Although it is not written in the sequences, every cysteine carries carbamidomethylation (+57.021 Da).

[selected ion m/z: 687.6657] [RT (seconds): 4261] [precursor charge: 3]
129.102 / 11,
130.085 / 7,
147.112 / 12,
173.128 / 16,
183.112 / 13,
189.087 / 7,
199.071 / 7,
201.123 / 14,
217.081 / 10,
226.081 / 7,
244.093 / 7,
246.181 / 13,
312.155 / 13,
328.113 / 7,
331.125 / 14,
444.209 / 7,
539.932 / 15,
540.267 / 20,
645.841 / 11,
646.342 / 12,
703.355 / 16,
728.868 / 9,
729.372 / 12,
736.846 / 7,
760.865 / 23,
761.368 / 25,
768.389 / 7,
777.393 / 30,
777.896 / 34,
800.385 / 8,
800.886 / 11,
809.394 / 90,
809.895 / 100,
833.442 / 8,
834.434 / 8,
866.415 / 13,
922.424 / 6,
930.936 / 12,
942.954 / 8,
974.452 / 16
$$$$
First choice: LSENPN[Deamidated]DAEALRDLM[Oxidation]EVK [almost certain, 98%]
Molecular formula: C85H141N23O34S; Intensity explained: 89%; Bonds covered: 9 of 17; Taxon: Pisum sativum
Fragment matches: 129.102 y1-H2O, 130.085 y1-NH3, 147.112 y1, 173.128 a2, 183.112 b2-H2O, 189.087 internal SE-CO, 199.071 internal SE-H2O, 201.123 b2, 217.081 internal SE, 226.081 internal EN-H2O, 244.093 internal EN, 246.181 y2, 312.155 b3-H2O, 328.113 internal PN[Deamidated]D, 331.125 internal SEN, 444.209 b4, 645.841 y11^2, 646.342 y11^2+i, 703.355 y12^2, 728.868 y13-CH4SO^2, 729.372 y13-CH4SO^2+i, 760.865 y13^2, 761.368 b14-H2O^2, 777.393 y14-CH4SO^2, 777.896 y14-CH4SO^2+i, 800.385 y14-H2O^2, 800.886 y14-NH3^2, 809.394 y14^2, 809.895 y14^2+i, 866.415 y15^2, 922.424 y16-NH3^2, 930.936 y16^2, 974.452 y17^2

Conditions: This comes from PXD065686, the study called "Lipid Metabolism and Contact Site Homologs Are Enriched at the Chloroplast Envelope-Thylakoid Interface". The biological material was derived from Lathyrus oleraceus. Conditions of this sample: material: chloroplast membrane fraction; extract: sucrose gradient membrane fraction, in-gel tryptic digest. Protease for the digest: trypsin. The peptides were measured on Orbitrap Eclipse.